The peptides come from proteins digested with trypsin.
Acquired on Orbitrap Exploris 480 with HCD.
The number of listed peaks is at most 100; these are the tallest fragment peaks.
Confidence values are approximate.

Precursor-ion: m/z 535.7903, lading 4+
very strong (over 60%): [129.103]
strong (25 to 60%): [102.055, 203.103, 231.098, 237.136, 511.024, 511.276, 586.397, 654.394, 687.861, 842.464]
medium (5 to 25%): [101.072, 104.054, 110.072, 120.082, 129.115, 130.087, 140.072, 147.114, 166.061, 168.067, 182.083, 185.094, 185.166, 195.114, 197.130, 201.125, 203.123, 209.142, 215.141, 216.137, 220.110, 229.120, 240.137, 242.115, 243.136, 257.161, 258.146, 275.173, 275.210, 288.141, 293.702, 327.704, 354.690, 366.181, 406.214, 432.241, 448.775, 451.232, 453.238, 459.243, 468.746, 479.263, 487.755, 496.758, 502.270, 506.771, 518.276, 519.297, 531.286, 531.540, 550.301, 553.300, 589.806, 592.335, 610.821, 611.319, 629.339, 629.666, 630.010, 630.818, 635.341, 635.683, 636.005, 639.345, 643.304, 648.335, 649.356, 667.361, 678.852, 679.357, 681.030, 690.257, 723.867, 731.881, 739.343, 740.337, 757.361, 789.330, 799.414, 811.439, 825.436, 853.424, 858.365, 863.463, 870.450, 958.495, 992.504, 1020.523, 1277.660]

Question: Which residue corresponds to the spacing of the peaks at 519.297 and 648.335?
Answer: Measured gap 129.038 versus residue mass 129.043: a match to glutamate (E).

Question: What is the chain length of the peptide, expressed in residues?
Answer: Peptide length = 18 residues.

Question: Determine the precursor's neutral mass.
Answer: That works out to 2139.132 Da: (m/z − 1.00728) × 4.

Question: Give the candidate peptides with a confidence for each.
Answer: VHELAKELDIESKELMQK
Estimated probability: 99%

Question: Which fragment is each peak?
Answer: y1-H2O at 129.103 | y17^4 at 511.024 | Imm-E at 102.055 | y17^4 13C at 511.276 | b2 at 237.136 | y7^2 at 432.241 | y5 at 648.335 | y1 at 147.114 | b5 at 550.301 | y17^3 at 681.030 | b3 at 366.181 | y16^3 at 635.341 | y10^2 13C at 611.319 | Imm-H at 110.072 | y1-NH3 at 130.087 | y4 at 519.297 | y10^2 at 610.821 | int. HELA at 451.232 | y7 at 863.463 | Imm-M at 104.054 | y9^2 at 553.300 | precursor-NH3^4 at 531.540 | y11^2 at 667.361 | b11^2 at 639.345 | b4 at 479.263 | b9^2 at 518.276 | y12^2 at 731.881 | y2 at 275.173 | precursor-H2O^4 at 531.286 | y8-H2O^2 at 487.755 | Imm-Q at 101.072 | y2-NH3 at 258.146 | a2 at 209.142 | y3 at 406.214 | b4^2 at 240.137 | y8 at 992.504 | y8^2 at 496.758 | y15^3 at 592.335 | b14^2 at 811.439 | y2-H2O at 257.161 | b11-NH3^2 at 630.818 | y4-NH3 at 502.270 | b11 at 1277.660